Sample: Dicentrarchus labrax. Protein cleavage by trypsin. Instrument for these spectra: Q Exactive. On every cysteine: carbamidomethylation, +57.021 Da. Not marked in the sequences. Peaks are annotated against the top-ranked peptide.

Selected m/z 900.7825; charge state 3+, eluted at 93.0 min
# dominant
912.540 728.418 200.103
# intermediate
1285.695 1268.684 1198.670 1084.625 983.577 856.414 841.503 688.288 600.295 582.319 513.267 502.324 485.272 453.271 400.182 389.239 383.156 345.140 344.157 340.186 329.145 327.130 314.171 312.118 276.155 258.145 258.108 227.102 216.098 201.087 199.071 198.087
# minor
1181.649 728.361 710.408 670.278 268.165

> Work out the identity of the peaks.
276.155: y2 +EK; 389.239: y3 +L; 502.324: y4 +L; 728.418: y6 +PE; 841.503: y7 +L; 912.540: y8 +A; 983.577: y9 +A; 1084.625: y10 +T; 1198.670: y11 +N; 1285.695: y12 +S; 200.103: b2 +AQ; 329.145: b3 +E; 400.182: b4 +A; 513.267: b5 +L; 600.295: b6 +S; 728.361: b7 +Q; 856.414: b8 +Q; 258.145: y2-H2O; 710.408: y6-H2O; 1181.649: y11-NH3; 1268.684: y12-NH3; 312.118: b3-NH3; 383.156: b4-NH3; 485.272: a5; 198.087: int. SQ-H2O; 201.087: int. EA; 216.098: int. SQ; 227.102: int. PE; 258.108: int. QE; 314.171: int. EAL; 327.130: int. SQE-H2O; 340.186: int. LPE; 344.157: int. SQQ; 345.140: int. SQE; 453.271: int. LPEL

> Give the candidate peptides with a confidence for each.
AQEALSQQSQESQSNTAALPELLEK - near certain

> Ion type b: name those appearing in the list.
b2, b3, b4, b5, b6, b7 and b8.

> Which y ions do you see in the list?
y2, y3, y4, y6, y7, y8, y9, y10, y11 and y12.